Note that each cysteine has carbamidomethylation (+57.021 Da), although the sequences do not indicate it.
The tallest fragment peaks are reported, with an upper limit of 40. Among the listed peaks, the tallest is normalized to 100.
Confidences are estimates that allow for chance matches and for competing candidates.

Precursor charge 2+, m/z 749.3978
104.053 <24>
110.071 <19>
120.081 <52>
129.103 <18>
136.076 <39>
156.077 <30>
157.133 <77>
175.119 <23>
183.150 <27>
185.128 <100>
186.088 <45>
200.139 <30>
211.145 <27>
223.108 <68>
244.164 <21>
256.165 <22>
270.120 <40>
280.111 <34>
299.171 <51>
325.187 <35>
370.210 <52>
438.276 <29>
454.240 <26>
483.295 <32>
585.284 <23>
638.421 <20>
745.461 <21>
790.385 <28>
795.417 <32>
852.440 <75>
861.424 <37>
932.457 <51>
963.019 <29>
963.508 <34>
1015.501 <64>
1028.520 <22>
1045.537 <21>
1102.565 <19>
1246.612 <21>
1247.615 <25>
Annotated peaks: 104.053 Imm-M, 110.071 Imm-H, 136.076 Imm-Y, 156.077 y1, 157.133 a2, 183.150 internal-PL-CO, 185.128 b2, 186.088 internal-AN, 211.145 internal-PL, 256.165 b3, 270.120 y2, 299.171 internal-IAN, 370.210 b4, 454.240 y4, 483.295 b5, 585.284 y5, 795.417 y7, 852.440 y8, 1015.501 y9
Candidates, best first:
1) AIANLYGPLMALNH	confident, 99%
PTMs: none | Elemental formula: C68H108N18O18S | Calculated monoisotopic mass: 1496.7810 Da | Mass error: +0.1 ppm | Share of listed intensity explained: 56% | Backbone bonds with an ion: 10 of 13 | Protein: Ran GTPase-activating protein 1 (RANGAP1, P46060) | Protein's organism: Homo sapiens | Precursor neutral mass: 1496.781 Da
Another precursor seems to contribute: SYGSGLAASFFSFR, charge 2, m/z 748.87; its peaks: 175.119 y1, 790.385 y6, 861.424 y7, 932.457 y8, 1102.565 y10

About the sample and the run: Sampled organism(s): Homo sapiens. Experimental condition: material: FFPE prostate tissue; extract: whole cell protein extract; method: super-SILAC spike-in, SAX fractionation, Q Exactive. Frag. method: HCD.